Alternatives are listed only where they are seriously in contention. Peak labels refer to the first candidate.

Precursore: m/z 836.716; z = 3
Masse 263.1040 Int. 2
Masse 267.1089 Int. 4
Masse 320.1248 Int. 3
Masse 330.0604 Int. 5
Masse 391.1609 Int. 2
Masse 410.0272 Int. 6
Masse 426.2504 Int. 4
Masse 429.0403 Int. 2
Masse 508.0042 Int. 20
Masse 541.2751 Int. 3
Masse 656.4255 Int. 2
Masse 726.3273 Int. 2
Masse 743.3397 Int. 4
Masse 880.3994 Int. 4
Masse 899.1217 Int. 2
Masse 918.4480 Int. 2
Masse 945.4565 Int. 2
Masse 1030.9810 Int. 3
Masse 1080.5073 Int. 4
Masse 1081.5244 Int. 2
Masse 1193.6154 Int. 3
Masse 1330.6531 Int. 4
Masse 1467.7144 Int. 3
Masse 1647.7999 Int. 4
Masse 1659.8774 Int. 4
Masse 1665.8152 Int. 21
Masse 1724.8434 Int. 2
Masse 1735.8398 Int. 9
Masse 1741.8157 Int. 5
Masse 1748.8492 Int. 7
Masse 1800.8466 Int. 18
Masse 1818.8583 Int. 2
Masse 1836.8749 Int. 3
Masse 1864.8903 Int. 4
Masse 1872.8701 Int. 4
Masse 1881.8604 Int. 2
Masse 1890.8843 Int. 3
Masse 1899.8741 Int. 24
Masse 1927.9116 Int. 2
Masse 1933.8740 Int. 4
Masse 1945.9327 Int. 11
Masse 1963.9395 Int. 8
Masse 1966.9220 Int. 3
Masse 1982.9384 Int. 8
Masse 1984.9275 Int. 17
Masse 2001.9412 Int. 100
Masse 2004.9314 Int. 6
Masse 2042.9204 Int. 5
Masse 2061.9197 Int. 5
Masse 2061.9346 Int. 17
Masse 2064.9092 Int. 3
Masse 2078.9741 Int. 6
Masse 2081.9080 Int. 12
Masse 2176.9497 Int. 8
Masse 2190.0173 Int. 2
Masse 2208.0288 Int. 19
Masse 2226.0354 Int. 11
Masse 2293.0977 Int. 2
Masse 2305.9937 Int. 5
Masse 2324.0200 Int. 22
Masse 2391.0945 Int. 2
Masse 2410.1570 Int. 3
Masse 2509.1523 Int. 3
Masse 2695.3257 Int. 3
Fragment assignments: 426.2504: y4 | 541.2751: y5 | 743.3397: y7 | 880.3994: y8 | 1080.5073: y10 | 1193.6154: y11 | 1330.6531: y12 | 1467.7144: y13 | 1665.8152: y15 | 1933.8740: y17 | 2004.9314: y18 | 2061.9197: y19 | 2176.9497: y20 | 2324.0200: y21 | 1647.7999: y15-H2O | 1748.8492: y16-H3PO4 | 918.4480: y17-H3PO4 2+ | 1963.9395: y19-H3PO4 | 2078.9741: y20-H3PO4 | 2226.0354: y21-H3PO4 | 2305.9937: y21-H2O | 1984.9275: b19-H3PO4 | 2064.9092: b19-H2O | 320.1248: internal FDG | 391.1609: internal FDGA
ID: AIFDGAST(ph)PTHHLSLHSDDSSTK(+4)
How sure: highly likely, 85%
Could also be: AIFDGAS(ph)TPTHHLSLHSDDSSTK(+4), less likely, 15%
Too few site-determining ions to place the modification firmly.
Mods: phosphorylation on T8 and a SILAC label on K23 | Monoisotopic mass: 2507.1268 Da | Intensity explained: 33% | Bonds covered: 14 of 22 | Protein: Cerebral cavernous malformations 2 protein (CCM2, Q9BSQ5) | Neutral mass: 2507.126 Da | Residues whose order the peaks leave open: A1-I2, S7-T8, P9-T10, S14-L15, S17-D18, S20-K23

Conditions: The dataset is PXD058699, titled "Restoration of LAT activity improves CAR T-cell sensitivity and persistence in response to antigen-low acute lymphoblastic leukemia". The sample derives from Homo sapiens. The digestion used trypsin. Note that the instrument was Q Exactive HF-X. Multiply charged fragments may be listed at their singly charged m/z, since the data were charge-deconvoluted.